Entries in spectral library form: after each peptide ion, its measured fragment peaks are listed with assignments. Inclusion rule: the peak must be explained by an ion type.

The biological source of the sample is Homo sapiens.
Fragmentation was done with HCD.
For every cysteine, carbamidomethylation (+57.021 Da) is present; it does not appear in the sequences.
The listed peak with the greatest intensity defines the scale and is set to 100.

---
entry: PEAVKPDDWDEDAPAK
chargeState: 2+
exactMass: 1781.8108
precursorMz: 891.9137
mz_values: [129.102, 130.086, 141.101, 147.113, 159.091, 169.097, 199.107, 218.151, 227.103, 228.171, 297.192, 298.140, 315.203, 368.229, 369.213, 386.240, 397.208, 501.268, 525.303, 622.358, 629.222, 630.314, 693.812, 699.295, 737.391, 743.347, 745.334, 758.259, 778.867, 852.403, 883.412, 931.412, 1046.442, 1153.514, 1161.471, 1240.524, 1241.511, 1258.523, 1282.568, 1368.603, 1386.628, 1397.599, 1468.630, 1485.682, 1556.716]
intensity_values: [30, 2, 2, 10, 2, 3, 10, 5, 33, 5, 3, 89, 46, 2, 40, 35, 54, 5, 17, 2, 3, 11, 12, 2, 2, 2, 2, 5, 8, 6, 2, 15, 7, 7, 2, 3, 3, 100, 2, 2, 18, 12, 16, 4, 5]
label: ["y1-H2O", "y1-NH3", "internal-AP-CO", "y1", "imm(W)", "internal-AP", "a2", "y2", "b2", "internal-VK", "y3-H2O", "b3", "y3", "y4-H2O", "y4-NH3", "y4", "b4", "y5", "b5", "b6", "internal-PDDWD", "y6", "y12^2", "b12^2", "b7", "y13^2", "y7", "internal-PDDWDE", "y14^2", "b8", "p-NH3^2", "y8", "y9", "b10", "y10", "y11-H2O", "y11-NH3", "y11", "b11", "y12-H2O", "y12", "b12", "b13", "y13", "y14"]
Conf.: near certain, 99%